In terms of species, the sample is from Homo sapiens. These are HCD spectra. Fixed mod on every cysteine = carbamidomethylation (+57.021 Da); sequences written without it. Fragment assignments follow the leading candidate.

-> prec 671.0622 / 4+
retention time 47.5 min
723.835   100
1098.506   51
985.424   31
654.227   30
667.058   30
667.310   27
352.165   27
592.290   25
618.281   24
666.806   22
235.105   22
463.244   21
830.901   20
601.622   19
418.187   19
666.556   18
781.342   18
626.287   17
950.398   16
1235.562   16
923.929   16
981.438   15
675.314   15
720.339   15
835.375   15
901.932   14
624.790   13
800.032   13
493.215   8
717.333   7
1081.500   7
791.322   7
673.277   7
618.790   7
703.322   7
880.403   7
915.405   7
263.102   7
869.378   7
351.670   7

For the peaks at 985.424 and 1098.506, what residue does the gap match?
Here the gap is 113.082, a match for leucine or isoleucine (L/I) with its residue mass of 113.084.

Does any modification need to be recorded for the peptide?
No reportable modification.

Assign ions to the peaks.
[(463.244, "y3 +CKR"), (592.290, "y4 +E"), (720.339, "y5 +Q"), (835.375, "y6 +D"), (418.187, "y6++"), (950.398, "y7 +D"), (624.790, "y10++ +LNA"), (675.314, "y11++ +T"), (723.835, "y12++ +P"), (626.287, "b5"), (985.424, "b8 +ETE"), (493.215, "b8++"), (1098.506, "b9 +L"), (1235.562, "b10 +H"), (618.281, "b10++"), (666.806, "b11++ +P"), (717.333, "b12++ +T"), (830.901, "b14++ +LN"), (923.929, "b16++ +AD"), (981.438, "b17++ +D"), (703.322, "y5-NH3"), (351.670, "y5-H2O++"), (352.165, "y5-NH3++"), (1081.500, "b9-NH3"), (915.405, "b16-NH3++"), (666.556, "prec-H2O++++"), (667.310, "b11++ iso1")]

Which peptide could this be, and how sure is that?
#1 QRPEDETELHPTLNADDQECKR (0.98)

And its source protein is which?
Serine-protein kinase ATM (ATM, Q13315), residues 2972 to 2993.